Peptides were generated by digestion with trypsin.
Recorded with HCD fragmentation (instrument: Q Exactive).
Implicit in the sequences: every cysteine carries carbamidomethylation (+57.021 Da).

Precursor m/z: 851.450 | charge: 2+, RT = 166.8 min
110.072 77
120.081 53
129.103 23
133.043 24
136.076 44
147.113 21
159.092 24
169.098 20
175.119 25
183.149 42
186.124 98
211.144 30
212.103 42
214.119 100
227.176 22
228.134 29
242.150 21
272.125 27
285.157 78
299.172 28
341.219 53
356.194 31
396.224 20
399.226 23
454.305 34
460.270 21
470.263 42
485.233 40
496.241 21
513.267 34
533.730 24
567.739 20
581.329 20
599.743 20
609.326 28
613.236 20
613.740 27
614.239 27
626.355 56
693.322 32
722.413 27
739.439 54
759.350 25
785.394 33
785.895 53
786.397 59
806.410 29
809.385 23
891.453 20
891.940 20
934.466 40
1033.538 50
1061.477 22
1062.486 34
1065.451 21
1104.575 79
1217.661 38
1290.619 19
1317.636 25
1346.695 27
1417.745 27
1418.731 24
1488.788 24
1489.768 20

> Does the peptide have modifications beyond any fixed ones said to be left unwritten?
No modifications to list.

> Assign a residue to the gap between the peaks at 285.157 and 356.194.
Gap: 71.037 | Match: alanine (A) | Residue mass: 71.037

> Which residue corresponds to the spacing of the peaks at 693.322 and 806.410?
The two peaks differ by 113.088; this matches leucine or isoleucine (L/I), residue mass 113.084.

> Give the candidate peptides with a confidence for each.
NVAAEIAVQLCESVAK, 0.99

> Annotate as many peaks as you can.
{"147.113": "y1", "693.322": "y6", "806.410": "y7", "934.466": "y8", "1033.538": "y9", "1104.575": "y10", "1217.661": "y11", "609.326": "y11 2+", "1346.695": "y12", "1417.745": "y13", "1488.788": "y14", "214.119": "b2", "285.157": "b3", "356.194": "b4", "485.233": "b5", "129.103": "y1-H2O", "186.124": "a2", "242.150": "internal VAA", "272.125": "internal AAE", "299.172": "internal AVQ", "341.219": "internal VQL", "133.043": "Imm-C(cam)"}

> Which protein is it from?
SRP receptor alpha subunit (SRPRA, A0A8V0ZYL0, Gallus gallus), residues 359 to 374; number of other genes with the same peptide: 1.